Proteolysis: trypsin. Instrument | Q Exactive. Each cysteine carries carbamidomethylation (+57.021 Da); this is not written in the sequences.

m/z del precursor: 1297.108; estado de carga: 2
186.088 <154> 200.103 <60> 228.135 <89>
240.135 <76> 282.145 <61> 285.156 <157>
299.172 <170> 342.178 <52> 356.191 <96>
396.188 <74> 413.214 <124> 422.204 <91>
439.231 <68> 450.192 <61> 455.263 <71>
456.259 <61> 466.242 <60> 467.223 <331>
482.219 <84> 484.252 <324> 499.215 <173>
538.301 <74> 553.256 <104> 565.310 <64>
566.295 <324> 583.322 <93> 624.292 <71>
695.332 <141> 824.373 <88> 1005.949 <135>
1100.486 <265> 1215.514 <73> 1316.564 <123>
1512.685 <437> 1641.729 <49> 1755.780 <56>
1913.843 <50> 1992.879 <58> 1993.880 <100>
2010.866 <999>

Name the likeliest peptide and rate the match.
ANVQAVPGTNEPVTDFEEAAAFCR
Match confidence: 0.98

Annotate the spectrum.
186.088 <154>[b2] 200.103 <60>[int QA] 228.135 <89>[int VQ]
240.135 <76>[?] 282.145 <61>[?] 285.156 <157>[b3]
299.172 <170>[int VQA] 342.178 <52>[int NVQ] 356.191 <96>[?]
396.188 <74>[b4-17] 413.214 <124>[b4] 422.204 <91>[?]
439.231 <68>[?] 450.192 <61>[?] 455.263 <71>[?]
456.259 <61>[a5] 466.242 <60>[b5-18] 467.223 <331>[b5-17]
482.219 <84>[y3] 484.252 <324>[b5] 499.215 <173>[int PGTNE]
538.301 <74>[?] 553.256 <104>[y4] 565.310 <64>[b6-18]
566.295 <324>[b6-17] 583.322 <93>[b6] 624.292 <71>[y5]
695.332 <141>[y6] 824.373 <88>[y7] 1005.949 <135>[y18^2+]
1100.486 <265>[y9] 1215.514 <73>[y10] 1316.564 <123>[y11]
1512.685 <437>[y13] 1641.729 <49>[y14] 1755.780 <56>[y15]
1913.843 <50>[y17] 1992.879 <58>[y18-18] 1993.880 <100>[y18-17]
2010.866 <999>[?]

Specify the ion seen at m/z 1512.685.
m/z 1512.685 is assigned as y13, that is, the last 13 residues (PVTDFEEAAAFCR), charge 1+.